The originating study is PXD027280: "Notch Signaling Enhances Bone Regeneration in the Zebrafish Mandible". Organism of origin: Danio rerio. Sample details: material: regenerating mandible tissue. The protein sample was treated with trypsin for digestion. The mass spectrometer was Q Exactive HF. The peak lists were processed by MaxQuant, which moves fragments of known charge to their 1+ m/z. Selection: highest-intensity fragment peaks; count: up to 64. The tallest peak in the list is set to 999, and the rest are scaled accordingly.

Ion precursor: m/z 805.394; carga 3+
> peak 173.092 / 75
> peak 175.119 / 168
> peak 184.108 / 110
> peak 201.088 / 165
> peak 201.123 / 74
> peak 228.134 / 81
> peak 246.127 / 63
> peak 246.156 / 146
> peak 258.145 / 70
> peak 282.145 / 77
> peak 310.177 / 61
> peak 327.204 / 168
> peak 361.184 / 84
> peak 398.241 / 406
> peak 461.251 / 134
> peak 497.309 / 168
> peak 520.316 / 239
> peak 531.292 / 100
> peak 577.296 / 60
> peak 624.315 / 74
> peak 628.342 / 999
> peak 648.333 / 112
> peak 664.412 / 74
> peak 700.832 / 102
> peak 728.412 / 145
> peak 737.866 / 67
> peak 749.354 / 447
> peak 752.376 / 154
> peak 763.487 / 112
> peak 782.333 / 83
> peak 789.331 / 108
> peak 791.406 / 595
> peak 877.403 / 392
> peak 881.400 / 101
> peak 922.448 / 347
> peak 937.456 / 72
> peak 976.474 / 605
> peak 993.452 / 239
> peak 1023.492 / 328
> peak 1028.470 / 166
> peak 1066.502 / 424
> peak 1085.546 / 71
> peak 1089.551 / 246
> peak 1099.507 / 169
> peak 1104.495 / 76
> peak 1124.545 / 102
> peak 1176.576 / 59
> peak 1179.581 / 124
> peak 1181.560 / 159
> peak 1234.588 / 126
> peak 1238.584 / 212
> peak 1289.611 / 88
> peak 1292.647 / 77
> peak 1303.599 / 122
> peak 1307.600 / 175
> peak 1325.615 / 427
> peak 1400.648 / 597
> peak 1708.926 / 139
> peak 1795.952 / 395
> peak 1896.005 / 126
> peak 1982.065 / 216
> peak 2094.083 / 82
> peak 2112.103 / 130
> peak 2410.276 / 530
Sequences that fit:
  K(cm)DLYANNVLSGGTTMYPGIADR (likely, 65%)
Annotation:
175.119 → y(1)
361.184 → y(3)
531.292 → y(5)
628.342 → y(6)
791.406 → y(7)
922.448 → y(8)
1023.492 → y(9)
1124.545 → y(10)
1181.560 → y(11)
1238.584 → y(12)
1325.615 → y(13)
877.403 → b(7)
976.474 → b(8)
1089.551 → b(9)
1176.576 → b(10)
1307.600 → y(13)-H2O
737.866 → b(14)-H2O++
201.123 → internal-LS
258.145 → internal-LSG
327.204 → internal-NVL